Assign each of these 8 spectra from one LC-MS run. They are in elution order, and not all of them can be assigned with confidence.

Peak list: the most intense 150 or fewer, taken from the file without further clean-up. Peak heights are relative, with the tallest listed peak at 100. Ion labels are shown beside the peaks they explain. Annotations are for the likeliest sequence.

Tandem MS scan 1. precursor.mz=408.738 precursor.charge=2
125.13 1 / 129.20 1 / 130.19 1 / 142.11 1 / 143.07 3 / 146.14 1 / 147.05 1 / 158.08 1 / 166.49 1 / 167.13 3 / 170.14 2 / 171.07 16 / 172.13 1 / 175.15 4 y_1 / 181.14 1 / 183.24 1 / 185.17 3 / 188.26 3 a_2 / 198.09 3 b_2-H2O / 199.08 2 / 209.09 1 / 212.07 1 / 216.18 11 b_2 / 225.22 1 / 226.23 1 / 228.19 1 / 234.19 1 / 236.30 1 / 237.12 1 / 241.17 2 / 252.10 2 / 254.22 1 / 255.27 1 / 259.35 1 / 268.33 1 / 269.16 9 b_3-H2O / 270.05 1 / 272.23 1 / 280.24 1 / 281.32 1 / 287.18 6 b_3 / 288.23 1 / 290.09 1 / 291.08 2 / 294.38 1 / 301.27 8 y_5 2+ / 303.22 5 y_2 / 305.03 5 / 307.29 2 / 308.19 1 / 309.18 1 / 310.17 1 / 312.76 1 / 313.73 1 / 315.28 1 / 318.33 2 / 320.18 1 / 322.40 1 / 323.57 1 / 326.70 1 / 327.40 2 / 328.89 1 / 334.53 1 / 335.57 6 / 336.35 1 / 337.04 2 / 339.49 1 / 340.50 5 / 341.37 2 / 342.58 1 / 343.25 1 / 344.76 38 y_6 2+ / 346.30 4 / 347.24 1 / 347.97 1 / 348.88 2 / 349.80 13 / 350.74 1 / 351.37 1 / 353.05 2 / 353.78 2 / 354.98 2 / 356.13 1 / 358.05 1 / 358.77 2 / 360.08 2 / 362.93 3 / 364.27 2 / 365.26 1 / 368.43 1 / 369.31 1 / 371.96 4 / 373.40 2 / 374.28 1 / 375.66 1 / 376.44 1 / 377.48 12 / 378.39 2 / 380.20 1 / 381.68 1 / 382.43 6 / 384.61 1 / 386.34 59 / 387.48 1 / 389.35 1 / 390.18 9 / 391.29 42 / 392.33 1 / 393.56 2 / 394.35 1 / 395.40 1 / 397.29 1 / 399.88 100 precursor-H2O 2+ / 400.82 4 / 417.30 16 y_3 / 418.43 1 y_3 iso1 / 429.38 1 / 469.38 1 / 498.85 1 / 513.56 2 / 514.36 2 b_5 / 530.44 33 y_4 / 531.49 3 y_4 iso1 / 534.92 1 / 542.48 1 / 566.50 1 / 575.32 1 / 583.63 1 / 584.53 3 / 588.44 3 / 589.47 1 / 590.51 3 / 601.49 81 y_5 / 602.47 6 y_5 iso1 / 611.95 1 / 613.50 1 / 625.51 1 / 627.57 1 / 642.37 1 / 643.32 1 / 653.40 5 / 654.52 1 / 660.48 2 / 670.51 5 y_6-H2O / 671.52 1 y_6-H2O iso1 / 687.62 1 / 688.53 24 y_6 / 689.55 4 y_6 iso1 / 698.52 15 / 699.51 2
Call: [Carbamidomethyl]-ASAINKR - 0.85
Modified residues: carbamidomethylation on the N-terminus | Bonds covered: 6 of 6

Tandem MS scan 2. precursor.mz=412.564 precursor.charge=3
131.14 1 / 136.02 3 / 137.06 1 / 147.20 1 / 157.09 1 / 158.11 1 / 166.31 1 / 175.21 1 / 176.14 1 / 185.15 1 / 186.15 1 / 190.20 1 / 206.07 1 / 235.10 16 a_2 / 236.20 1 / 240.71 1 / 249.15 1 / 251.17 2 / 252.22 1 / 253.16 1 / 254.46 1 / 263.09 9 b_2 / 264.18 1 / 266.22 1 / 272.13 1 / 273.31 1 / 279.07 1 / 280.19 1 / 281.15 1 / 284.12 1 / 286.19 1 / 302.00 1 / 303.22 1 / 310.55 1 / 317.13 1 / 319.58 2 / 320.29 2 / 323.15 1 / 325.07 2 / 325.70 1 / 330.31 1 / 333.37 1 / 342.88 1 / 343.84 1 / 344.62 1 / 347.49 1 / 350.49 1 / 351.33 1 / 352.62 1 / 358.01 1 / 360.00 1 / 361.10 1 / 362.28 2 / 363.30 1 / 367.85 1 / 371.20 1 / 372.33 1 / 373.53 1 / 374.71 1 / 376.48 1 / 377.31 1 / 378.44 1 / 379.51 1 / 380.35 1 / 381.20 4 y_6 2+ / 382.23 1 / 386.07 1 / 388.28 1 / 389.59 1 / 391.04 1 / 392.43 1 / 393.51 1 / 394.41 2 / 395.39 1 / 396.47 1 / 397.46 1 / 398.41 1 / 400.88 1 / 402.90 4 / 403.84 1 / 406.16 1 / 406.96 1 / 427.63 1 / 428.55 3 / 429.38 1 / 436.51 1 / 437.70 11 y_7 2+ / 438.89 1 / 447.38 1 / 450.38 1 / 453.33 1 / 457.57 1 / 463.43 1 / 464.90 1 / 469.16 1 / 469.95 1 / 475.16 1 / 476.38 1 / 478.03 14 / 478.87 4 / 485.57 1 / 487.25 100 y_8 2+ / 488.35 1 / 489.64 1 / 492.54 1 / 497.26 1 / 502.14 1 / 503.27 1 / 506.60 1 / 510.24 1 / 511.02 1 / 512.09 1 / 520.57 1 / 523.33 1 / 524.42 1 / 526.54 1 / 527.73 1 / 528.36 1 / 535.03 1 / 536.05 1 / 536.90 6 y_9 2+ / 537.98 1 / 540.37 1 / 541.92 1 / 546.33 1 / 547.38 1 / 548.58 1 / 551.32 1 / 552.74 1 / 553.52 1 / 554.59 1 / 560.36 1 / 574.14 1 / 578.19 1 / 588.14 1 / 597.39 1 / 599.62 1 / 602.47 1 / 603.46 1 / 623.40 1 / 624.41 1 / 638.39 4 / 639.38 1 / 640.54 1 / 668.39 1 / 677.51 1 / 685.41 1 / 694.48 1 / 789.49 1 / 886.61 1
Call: YVVIGHSER[Label:13C(6)15N(4)]R[Label:13C(6)15N(4)] - 0.85
Modified residues: a heavy SILAC label on R9 and a heavy SILAC label on R10 | Bonds covered: 4 of 9

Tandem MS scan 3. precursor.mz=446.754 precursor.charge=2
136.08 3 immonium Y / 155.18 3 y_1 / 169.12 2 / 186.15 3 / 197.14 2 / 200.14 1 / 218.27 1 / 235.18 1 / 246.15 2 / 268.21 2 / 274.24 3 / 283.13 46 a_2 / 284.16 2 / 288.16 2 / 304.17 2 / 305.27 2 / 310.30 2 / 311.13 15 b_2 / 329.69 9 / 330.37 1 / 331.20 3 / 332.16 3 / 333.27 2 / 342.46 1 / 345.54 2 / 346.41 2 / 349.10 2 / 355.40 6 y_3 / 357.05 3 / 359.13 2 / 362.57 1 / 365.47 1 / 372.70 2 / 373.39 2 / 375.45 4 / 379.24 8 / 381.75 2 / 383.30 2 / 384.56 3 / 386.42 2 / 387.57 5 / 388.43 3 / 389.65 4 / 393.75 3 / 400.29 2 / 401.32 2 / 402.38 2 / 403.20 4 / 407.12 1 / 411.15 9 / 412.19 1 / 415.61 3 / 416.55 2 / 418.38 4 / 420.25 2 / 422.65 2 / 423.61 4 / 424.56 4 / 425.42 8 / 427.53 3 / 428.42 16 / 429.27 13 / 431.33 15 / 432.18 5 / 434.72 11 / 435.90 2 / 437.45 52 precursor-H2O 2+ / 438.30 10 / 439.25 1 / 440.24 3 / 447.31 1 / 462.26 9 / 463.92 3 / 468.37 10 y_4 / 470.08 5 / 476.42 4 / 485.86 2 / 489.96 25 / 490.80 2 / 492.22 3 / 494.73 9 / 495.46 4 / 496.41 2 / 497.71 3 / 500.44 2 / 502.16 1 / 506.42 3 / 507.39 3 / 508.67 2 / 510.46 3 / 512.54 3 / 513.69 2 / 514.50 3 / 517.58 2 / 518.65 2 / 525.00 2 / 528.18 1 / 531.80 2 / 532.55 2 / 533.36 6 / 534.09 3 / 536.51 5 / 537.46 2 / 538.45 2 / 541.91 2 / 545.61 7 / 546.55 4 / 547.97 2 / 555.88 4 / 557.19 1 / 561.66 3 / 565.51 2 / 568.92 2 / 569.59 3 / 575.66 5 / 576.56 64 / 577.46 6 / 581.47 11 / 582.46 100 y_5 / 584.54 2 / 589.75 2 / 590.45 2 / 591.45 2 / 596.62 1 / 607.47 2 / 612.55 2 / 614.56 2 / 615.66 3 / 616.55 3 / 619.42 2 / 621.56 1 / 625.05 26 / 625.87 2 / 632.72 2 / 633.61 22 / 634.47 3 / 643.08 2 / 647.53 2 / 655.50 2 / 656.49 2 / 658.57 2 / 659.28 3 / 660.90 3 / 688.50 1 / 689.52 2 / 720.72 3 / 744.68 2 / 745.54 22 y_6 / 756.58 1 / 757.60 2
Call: FYNLSIK[Label:13C(6)15N(2)] - 0.98
Modified residues: a heavy SILAC label on K7 | Bonds covered: 5 of 6

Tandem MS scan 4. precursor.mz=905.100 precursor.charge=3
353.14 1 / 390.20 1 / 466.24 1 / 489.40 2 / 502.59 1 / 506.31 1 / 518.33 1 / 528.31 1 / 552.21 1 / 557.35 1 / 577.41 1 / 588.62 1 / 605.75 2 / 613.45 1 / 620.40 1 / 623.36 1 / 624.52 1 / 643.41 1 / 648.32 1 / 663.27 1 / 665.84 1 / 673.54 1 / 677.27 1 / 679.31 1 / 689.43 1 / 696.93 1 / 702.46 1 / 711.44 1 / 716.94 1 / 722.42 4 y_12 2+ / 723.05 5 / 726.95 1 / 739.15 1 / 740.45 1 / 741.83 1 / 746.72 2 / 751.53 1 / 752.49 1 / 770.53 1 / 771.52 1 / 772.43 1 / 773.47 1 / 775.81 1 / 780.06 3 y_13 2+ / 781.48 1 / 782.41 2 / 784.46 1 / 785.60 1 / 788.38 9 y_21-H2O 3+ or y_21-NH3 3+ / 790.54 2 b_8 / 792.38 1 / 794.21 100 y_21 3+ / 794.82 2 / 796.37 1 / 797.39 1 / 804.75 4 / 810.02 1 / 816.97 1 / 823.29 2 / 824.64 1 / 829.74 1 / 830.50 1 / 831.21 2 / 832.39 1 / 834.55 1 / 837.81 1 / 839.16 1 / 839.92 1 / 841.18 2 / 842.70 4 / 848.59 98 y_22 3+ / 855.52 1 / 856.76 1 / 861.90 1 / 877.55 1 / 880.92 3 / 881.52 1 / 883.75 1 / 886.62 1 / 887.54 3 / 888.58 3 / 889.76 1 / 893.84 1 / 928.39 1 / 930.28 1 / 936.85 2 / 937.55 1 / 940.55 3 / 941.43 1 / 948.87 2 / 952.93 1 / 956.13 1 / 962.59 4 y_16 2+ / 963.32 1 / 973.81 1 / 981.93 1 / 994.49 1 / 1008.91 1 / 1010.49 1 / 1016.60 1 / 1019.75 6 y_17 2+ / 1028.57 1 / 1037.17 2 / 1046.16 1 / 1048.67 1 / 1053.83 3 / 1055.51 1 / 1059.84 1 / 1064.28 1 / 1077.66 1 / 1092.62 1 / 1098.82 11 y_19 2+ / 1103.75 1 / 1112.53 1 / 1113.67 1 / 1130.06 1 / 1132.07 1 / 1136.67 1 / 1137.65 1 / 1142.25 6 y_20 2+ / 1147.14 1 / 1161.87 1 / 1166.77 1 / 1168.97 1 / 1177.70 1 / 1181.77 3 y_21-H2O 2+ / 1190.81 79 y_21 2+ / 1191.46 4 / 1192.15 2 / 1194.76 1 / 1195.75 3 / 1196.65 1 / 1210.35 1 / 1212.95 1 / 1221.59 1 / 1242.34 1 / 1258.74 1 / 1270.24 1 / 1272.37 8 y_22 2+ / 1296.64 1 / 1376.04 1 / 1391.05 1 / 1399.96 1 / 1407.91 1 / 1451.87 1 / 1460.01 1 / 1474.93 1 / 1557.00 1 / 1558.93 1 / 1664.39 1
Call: GIYPSSANYTTDLH[Carbamidomethyl]SLGQYVQEGR - 0.70

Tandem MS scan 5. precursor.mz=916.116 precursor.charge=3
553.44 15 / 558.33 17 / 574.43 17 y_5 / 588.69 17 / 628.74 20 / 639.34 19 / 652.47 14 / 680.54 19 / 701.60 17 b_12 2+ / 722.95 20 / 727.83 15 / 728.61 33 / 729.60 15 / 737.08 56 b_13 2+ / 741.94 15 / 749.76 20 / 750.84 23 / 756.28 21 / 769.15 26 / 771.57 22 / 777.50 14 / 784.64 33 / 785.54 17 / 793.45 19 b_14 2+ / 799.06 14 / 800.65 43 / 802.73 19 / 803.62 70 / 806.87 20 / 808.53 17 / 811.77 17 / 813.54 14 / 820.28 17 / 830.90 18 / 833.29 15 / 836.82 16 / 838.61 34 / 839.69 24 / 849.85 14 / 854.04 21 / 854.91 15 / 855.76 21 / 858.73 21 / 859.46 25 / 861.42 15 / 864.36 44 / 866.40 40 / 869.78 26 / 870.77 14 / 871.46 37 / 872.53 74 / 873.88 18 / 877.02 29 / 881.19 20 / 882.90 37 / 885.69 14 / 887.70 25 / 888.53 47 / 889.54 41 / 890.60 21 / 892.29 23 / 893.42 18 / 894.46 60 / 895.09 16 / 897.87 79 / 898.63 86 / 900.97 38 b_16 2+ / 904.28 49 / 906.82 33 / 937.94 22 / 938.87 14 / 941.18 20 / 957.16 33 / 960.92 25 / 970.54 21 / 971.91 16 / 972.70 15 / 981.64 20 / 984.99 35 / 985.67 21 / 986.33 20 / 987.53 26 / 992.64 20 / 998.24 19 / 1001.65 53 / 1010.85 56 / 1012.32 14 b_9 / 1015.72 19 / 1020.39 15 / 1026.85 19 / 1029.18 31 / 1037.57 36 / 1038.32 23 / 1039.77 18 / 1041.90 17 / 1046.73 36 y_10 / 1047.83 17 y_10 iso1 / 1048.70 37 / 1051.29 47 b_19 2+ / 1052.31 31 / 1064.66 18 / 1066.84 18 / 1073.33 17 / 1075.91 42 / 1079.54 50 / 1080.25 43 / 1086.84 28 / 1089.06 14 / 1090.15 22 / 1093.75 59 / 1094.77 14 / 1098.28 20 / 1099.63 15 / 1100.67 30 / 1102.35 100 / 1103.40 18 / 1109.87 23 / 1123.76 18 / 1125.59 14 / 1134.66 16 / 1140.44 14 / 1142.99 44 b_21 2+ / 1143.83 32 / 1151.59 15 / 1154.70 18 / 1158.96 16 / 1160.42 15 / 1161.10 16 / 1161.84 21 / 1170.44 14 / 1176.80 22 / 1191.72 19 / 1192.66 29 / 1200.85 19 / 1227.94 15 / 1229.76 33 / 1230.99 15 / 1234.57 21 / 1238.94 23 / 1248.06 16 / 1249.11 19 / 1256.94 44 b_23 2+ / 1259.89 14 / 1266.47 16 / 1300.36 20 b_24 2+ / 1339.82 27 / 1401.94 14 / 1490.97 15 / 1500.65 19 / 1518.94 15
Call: MIDHGMNNVEFIAINTDGQALNLSK at M+1 - 0.60; MIDHGMNNVEFIAIN[Deamidated]TDGQALNLSK - 0.15
Either deamidation, or the instrument picked a heavier isotope.

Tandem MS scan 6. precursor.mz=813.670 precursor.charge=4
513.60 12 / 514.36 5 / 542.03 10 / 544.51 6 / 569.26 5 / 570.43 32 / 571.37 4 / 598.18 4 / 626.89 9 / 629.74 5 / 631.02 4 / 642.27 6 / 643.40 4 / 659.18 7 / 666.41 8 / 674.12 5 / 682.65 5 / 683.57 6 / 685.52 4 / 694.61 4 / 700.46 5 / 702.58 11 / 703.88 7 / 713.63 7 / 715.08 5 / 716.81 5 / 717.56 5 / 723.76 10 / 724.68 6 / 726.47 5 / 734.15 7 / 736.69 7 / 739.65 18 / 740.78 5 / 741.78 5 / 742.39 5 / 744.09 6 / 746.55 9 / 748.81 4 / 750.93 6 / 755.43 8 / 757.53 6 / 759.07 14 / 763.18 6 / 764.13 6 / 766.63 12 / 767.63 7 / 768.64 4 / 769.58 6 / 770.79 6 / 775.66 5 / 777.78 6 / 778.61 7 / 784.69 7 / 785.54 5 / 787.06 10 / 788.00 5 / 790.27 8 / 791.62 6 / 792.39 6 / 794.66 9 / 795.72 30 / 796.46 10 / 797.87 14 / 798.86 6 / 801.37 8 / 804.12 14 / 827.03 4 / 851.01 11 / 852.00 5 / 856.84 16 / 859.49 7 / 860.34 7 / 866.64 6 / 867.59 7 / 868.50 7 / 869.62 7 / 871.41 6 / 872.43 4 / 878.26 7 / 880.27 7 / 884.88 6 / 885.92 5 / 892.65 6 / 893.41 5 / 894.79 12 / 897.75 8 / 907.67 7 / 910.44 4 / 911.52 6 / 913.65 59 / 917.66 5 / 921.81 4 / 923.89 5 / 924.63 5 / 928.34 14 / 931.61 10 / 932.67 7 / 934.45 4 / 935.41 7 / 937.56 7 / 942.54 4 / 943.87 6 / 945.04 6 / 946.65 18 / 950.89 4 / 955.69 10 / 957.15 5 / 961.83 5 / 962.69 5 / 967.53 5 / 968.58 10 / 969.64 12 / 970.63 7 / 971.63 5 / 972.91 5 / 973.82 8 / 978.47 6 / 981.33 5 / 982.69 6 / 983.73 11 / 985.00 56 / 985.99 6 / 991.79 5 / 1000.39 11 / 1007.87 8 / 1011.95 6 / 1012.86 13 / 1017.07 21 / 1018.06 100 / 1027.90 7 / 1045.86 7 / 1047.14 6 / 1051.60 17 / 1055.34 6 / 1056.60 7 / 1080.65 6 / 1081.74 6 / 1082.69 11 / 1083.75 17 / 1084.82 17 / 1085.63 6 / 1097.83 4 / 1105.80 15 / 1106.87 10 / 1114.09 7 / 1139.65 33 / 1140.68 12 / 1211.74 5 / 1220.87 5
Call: unidentified

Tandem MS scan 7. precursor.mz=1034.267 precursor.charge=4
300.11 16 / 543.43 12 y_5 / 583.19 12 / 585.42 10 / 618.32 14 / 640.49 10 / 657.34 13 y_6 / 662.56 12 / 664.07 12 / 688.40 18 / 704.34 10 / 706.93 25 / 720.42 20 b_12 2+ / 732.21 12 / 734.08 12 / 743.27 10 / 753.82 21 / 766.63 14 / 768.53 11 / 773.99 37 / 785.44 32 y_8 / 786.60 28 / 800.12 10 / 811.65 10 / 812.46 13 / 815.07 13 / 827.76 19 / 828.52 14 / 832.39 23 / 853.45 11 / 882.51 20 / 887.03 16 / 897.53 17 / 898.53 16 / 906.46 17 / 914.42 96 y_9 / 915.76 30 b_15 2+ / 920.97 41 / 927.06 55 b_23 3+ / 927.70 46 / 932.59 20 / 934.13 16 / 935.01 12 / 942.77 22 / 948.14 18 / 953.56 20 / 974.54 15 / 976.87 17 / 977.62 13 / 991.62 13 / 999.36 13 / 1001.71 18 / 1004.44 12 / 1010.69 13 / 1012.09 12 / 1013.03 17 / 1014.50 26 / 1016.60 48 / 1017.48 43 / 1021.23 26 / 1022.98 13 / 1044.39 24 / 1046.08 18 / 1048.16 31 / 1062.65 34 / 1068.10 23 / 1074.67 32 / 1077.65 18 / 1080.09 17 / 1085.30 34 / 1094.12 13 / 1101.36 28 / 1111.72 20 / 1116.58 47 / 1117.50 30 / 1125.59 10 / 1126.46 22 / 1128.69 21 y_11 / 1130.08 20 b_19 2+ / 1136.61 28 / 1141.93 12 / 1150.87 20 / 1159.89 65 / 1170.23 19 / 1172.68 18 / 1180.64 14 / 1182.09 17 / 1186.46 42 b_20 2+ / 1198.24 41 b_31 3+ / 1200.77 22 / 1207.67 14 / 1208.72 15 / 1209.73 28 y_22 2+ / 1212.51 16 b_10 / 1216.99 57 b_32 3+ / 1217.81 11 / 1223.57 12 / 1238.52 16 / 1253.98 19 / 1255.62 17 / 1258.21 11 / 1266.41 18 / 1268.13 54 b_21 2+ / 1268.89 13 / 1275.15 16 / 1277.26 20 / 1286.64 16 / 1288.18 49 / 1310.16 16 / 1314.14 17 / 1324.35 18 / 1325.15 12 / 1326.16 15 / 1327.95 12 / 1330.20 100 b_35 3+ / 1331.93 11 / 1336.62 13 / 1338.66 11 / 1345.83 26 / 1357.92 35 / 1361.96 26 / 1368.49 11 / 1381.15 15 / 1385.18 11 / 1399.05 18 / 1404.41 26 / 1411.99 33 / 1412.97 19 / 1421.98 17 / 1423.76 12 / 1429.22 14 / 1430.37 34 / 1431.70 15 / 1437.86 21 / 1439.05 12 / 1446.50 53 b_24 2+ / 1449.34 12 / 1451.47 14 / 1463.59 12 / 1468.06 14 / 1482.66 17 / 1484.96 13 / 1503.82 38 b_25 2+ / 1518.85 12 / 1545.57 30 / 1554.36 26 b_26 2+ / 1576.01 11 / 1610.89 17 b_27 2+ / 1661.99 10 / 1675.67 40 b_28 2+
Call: VQSLHEFLEENINYLKEN[Deamidated]GLYNEIDTIEGANGPEIK - 0.65; VQSLHEFLEENIN[Deamidated]YLKENGLYNEIDTIEGANGPEIK - 0.10; VQSLHEFLEENINYLKENGLYNEIDTIEGANGPEIK at M+1 - 0.05

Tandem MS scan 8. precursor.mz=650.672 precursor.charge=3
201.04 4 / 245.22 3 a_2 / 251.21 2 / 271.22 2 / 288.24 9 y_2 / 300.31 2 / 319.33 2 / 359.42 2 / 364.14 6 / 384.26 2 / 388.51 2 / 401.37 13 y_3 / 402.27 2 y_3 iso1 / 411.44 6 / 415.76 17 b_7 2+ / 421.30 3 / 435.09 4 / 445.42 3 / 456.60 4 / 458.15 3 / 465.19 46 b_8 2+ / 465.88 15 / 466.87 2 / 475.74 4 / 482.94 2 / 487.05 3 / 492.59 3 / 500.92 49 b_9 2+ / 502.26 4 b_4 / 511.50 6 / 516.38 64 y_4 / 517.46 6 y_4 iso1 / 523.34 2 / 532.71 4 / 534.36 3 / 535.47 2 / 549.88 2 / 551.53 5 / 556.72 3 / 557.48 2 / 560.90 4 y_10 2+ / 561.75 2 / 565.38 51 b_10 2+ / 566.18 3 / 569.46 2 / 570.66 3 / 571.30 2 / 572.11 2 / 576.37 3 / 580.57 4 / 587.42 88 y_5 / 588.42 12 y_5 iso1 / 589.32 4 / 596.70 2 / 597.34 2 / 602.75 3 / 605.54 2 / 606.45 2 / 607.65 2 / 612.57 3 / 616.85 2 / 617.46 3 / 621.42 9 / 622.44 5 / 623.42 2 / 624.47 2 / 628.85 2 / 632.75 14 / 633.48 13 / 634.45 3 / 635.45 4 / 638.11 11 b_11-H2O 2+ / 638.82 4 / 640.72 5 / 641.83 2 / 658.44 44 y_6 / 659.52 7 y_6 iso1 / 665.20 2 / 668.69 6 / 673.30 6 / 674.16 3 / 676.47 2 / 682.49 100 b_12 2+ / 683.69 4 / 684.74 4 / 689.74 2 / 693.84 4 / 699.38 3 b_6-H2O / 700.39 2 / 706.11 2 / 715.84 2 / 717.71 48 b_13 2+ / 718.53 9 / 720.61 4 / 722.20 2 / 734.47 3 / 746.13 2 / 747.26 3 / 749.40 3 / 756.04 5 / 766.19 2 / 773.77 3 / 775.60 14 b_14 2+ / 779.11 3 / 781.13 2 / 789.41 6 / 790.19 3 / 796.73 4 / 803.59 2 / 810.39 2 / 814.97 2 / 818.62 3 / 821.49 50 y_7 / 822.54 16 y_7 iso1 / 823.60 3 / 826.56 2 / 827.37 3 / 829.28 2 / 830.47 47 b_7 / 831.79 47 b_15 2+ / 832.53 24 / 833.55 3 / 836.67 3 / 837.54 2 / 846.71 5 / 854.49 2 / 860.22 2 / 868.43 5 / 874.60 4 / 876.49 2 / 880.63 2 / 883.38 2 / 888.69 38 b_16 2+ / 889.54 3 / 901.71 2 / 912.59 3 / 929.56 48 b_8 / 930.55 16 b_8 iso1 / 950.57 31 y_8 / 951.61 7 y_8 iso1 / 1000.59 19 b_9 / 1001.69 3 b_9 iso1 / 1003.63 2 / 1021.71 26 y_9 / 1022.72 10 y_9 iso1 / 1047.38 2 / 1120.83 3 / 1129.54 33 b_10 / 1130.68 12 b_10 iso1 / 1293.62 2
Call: [Delta:H(2)C(2)]-VFDNSQLVAEYAADIIR - 0.85
Modified residues: an acetaldehyde adduct on the N-terminus | Bonds covered: 11 of 16

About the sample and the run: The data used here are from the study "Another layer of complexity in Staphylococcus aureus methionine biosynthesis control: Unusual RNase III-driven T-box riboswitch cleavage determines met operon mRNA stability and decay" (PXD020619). The sample is from Staphylococcus aureus subsp. aureus str. Newman. The protease used was trypsin. Fragmentation: CID. Expect fragment mass errors of up to 0.5 m/z.